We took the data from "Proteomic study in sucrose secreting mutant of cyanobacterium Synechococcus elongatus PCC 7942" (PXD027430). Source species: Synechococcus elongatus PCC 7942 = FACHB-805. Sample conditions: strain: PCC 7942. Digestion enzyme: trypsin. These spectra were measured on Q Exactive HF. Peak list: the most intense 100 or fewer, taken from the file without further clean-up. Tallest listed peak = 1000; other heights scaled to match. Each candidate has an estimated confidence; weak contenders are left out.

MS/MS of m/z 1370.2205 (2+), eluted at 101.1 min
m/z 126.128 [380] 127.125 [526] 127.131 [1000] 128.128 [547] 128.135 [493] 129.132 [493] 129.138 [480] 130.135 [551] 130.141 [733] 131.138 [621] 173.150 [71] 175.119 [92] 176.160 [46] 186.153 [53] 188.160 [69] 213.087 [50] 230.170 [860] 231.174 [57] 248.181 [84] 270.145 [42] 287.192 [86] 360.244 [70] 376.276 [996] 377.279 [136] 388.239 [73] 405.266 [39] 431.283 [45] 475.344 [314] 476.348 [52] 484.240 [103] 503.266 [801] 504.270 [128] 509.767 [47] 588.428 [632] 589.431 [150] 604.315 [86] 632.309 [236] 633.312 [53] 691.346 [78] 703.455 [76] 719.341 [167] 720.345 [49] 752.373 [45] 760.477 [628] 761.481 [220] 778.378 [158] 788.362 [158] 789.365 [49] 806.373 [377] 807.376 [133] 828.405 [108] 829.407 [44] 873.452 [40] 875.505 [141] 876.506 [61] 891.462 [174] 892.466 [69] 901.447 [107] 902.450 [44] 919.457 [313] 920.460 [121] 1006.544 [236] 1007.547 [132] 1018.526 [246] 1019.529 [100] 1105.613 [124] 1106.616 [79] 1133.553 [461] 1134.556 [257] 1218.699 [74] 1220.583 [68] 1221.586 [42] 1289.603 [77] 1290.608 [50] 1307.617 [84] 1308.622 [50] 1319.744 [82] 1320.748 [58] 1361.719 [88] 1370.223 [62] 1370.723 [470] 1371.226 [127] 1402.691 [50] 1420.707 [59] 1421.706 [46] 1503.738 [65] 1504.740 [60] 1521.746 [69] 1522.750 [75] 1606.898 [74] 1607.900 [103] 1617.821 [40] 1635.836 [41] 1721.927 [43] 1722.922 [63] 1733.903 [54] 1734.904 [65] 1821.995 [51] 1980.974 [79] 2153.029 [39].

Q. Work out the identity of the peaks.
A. 126.128 reporter ion, 127.125 reporter ion, 127.131 reporter ion, 128.128 reporter ion, 128.135 reporter ion, 129.132 reporter ion, 129.138 reporter ion, 130.135 reporter ion, 130.141 reporter ion, 131.138 reporter ion, 230.170 intact tag, 231.174 intact tag M+1, 287.192 b1, 360.244 a2, 376.276 y1, 377.279 y1 M+1, 388.239 b2, 475.344 y2, 476.348 y2 M+1, 503.266 b3, 504.270 b3 M+1, 588.428 y3, 589.431 y3 M+1, 604.315 a4, 632.309 b4, 633.312 b4 M+1, 691.346 a5, 703.455 y4, 719.341 b5, 720.345 b5 M+1, 760.477 y5, 761.481 y5 M+1, 778.378 a6, 788.362 b6-H2O, 789.365 b6-H2O M+1, 806.373 b6, 807.376 b6 M+1, 875.505 y6, 876.506 y6 M+1, 891.462 a7, 892.466 a7 M+1, 901.447 b7-H2O, 902.450 b7-H2O M+1, 919.457 b7, 920.460 b7 M+1, 1006.544 y7, 1007.547 y7 M+1, 1018.526 b8, 1019.529 b8 M+1, 1105.613 y8, 1106.616 y8 M+1, 1133.553 b9, 1134.556 b9 M+1, 1218.699 y9, 1220.583 b10, 1221.586 b10 M+1, 1289.603 b11-H2O, 1290.608 b11-H2O M+1, 1307.617 b11, 1308.622 b11 M+1, 1319.744 y10, 1320.748 y10 M+1, 1361.719 p-NH3(2+), 1370.223 p(2+), 1402.691 b12-H2O, 1420.707 b12, 1421.706 b12 M+1, 1503.738 b13-H2O, 1504.740 b13-H2O M+1, 1521.746 b13, 1522.750 b13 M+1, 1606.898 y13, 1607.900 y13 M+1, 1721.927 y14, 1722.922 y14 M+1, 1733.903 b15, 1734.904 b15 M+1

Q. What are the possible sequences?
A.
  (tmt)-GTDESSIVDSSLTLVMDGDLVK(tmt) (confidence 99%)

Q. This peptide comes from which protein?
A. Glyceraldehyde-3-phosphate dehydrogenase (gap2, Q9R6W2), residues 290 to 311 (not unique: other genes encoding it, 1).

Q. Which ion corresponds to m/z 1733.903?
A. The ion observed at m/z 1733.903 is b15. It represents the first 15 residues (GTDESSIVDSSLTLV), charge 1+.

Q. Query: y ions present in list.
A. y1, y2, y3, y4, y5, y6, y7, y8, y9, y10, y13 and y14.